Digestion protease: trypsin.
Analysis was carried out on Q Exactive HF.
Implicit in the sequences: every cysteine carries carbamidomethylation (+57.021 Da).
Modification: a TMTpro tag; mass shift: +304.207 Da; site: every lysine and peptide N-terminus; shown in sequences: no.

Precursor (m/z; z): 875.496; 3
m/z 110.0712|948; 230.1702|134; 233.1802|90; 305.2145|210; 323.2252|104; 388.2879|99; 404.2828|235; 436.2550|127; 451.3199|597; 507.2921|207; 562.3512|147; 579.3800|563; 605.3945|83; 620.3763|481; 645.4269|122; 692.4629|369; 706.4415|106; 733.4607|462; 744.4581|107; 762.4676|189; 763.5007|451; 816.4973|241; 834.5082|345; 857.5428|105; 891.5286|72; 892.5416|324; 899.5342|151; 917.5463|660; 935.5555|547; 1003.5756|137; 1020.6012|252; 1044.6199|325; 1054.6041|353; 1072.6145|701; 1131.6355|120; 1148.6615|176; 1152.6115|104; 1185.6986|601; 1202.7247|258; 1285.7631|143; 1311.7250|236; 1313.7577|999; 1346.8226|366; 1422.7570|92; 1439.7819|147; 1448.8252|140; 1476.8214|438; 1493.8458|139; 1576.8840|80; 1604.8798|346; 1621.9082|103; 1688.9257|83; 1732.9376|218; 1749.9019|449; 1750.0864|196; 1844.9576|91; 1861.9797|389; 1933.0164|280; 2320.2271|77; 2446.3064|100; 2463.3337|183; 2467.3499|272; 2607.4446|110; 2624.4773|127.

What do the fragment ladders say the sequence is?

The precursor's neutral mass is 2623.466 Da, given m/z 875.496 and charge 3+.

From a start of water plus a proton (19.018), the y ions read from the C-terminal end:
y1 451.3199: +432.3021 = K(+304.21)
y2 579.3800: +128.0601 = Q
y3 692.4629: +113.0829 = L/I
y4 763.5007: +71.0378 = A
y5 892.5416: +129.0409 = E
y6 1020.6012: +128.0596 = Q
y7 1148.6615: +128.0603 = Q
y8 1311.7250: +163.0635 = Y
y9 1439.7819: +128.0569 = Q
Remaining mass between the last y ion and MH+: 1184.69 = a gap, left open

b fragments, read from the N-terminus, starting with one proton (1.007):
b1 436.2550: +435.2477 = M with the terminal +304.21
b2 507.2921: +71.0371 = A
b3 620.3763: +113.0842 = L/I
b4 733.4607: +113.0844 = L/I
b5 834.5082: +101.0475 = T
b6 935.5555: +101.0473 = T
b7 1072.6145: +137.0590 = H
b8 1185.6986: +113.0841 = L/I
b9 1313.7577: +128.0591 = Q
b10 1476.8214: +163.0637 = Y
b11 1604.8798: +128.0584 = Q
b12 1732.9376: +128.0578 = Q
b13 1861.9797: +129.0421 = E
b14 1933.0164: +71.0367 = A
What remains between the final b ion and the whole peptide (MH+, less water)? 673.45 = a gap, left open

This spectrum was matched to MAIITTHLQYQQEAIQK, which has a computed mass of 2623.465 Da. The steps do not tell L from I, so the letters chosen there are not shown by the ladders.

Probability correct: 99%
Explained peaks:
m/z 110.0712: imm H
m/z 305.2145: tag ion
m/z 436.2550: b1
m/z 451.3199: y1
m/z 507.2921: b2
m/z 562.3512: y2-NH3
m/z 579.3800: y2
m/z 620.3763: b3
m/z 692.4629: y3
m/z 733.4607: b4
m/z 763.5007: y4
m/z 816.4973: b5-H2O
m/z 834.5082: b5
m/z 892.5416: y5
m/z 917.5463: b6-H2O
m/z 935.5555: b6
m/z 1003.5756: y6-NH3
m/z 1020.6012: y6
m/z 1044.6199: a7
m/z 1054.6041: b7-H2O
m/z 1072.6145: b7
m/z 1131.6355: y7-NH3
m/z 1148.6615: y7
m/z 1185.6986: b8
m/z 1285.7631: a9
m/z 1311.7250: y8
m/z 1313.7577: b9
m/z 1422.7570: y9-NH3
m/z 1439.7819: y9
m/z 1448.8252: a10
m/z 1476.8214: b10
m/z 1576.8840: a11
m/z 1604.8798: b11
m/z 1732.9376: b12
m/z 1844.9576: b13-NH3
m/z 1861.9797: b13
m/z 1933.0164: b14
m/z 2624.4773: parent